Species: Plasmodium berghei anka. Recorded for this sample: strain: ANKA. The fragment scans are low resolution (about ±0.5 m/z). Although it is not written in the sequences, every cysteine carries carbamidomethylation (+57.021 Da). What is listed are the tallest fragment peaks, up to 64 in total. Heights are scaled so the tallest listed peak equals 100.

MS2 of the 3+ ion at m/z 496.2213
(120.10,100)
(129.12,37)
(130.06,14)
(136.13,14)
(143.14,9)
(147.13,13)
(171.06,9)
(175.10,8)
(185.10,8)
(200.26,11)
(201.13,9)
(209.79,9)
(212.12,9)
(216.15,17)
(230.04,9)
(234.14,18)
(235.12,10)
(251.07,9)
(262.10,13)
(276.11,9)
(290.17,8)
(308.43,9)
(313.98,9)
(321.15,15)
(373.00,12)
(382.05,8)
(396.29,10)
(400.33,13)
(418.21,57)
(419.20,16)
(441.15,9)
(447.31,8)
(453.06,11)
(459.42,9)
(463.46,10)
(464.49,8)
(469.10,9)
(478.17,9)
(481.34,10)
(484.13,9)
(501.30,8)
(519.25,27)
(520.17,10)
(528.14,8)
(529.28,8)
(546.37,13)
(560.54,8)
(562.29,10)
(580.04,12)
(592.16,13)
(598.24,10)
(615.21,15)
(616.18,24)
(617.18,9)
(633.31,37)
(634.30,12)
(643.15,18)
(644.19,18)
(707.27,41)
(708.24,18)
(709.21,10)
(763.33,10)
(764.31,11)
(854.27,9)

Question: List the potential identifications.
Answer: KM(ox)NSDDFNTPSSK (prob. 99%)

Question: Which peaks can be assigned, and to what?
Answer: y1 at 147.13 | y2 at 234.14 | y3 at 321.15 | y4 at 418.21 | y4++ at 209.79 | y5 at 519.25 | y6 at 633.31 | b2 at 276.11 | b5 at 592.16 | b6 at 707.27 | b7 at 854.27 | y1-H2O at 129.12 | y2-H2O at 216.15 | y5-H2O at 501.30 | F immonium at 120.10 | y4 13C at 419.20 | y5 13C at 520.17 | y6 13C at 634.30 | b6 13C at 708.24